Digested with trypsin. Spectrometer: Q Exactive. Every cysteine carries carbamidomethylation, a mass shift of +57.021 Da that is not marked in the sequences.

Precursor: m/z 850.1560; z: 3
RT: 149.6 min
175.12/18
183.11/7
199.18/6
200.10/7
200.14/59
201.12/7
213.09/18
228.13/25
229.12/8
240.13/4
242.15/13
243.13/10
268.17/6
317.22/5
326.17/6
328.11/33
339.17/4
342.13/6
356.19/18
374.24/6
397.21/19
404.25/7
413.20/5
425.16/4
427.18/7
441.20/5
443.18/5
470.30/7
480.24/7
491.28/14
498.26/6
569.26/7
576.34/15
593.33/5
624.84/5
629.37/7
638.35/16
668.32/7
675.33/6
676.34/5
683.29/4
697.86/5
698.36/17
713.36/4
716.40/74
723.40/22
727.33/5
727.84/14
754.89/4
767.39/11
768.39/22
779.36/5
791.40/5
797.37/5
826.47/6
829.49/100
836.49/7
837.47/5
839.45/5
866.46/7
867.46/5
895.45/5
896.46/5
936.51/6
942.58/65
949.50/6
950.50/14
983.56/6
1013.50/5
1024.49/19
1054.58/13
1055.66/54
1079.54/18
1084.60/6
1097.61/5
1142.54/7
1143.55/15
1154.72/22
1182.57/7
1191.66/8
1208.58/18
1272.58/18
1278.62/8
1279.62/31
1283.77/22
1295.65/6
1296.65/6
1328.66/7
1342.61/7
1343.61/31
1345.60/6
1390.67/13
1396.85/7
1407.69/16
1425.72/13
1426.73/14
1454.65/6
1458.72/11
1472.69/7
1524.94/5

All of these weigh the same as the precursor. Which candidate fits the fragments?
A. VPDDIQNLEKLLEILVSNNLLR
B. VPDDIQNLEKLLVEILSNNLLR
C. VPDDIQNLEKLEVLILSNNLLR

Option C: VPDDIQNLEKLEVLILSNNLLR. Matching b and y ions: 10 for A, 12 for B and 15 for C.

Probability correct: 90%
Ion assignments: 175.12: y1, 629.37: y5, 716.40: y6, 829.49: y7, 942.58: y8, 1055.66: y9, 1154.72: y10, 1283.77: y11, 1396.85: y12, 1524.94: y13, 427.18: b4, 668.32: b6, 895.45: b8, 1024.49: b9, 697.86: b12 2+, 867.46: a8, 328.11: internal PDD, 441.20: internal PDDI, 470.30: internal KLEV, 569.26: internal PDDIQ, 896.46: b8 M+1
Likely interfering peptide: NIQAEEM(ox)VEFSSGLK/2 at m/z 849.41, with 228.13: b2, 317.22: y3, 356.19: b3, 404.25: y4, 491.28: y5, 638.35: y6, 767.39: y7, 866.46: y8, 1013.50: y9, 1142.54: y10, 1342.61: y12